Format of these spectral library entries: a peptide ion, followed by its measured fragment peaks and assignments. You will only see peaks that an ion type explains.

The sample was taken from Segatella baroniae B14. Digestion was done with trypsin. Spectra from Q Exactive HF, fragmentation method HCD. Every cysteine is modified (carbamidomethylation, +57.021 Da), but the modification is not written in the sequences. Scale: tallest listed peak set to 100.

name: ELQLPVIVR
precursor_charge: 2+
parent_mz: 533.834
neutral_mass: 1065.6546
mass_to_charge: [84.045,86.097,101.071,102.055,169.133,175.119,197.128,214.155,215.139,225.123,242.149,243.133,257.160,274.187,292.200,310.212,353.181,370.243,371.192,387.271,409.281,466.262,486.339,566.366,583.392,696.476,807.510,824.535]
RelativeIntensity: [11,13,24,2,3,8,19,5,21,13,9,4,1,3,10,4,38,1,12,6,1,1,4,3,100,25,4,18]
label: ["imm. E-18","imm. L/I","imm. Q","a1","int PV-28","y1","int PV","int LQ-28","a2","b2-18","int LQ","b2","y2-17","y2","y5(2+)","int LPV","b3-18","y3-17","b3","y3","int PVIV","b4-18","y4","y5-17","y5","y6","y7-17","y7"]
Posterior probability: 0.99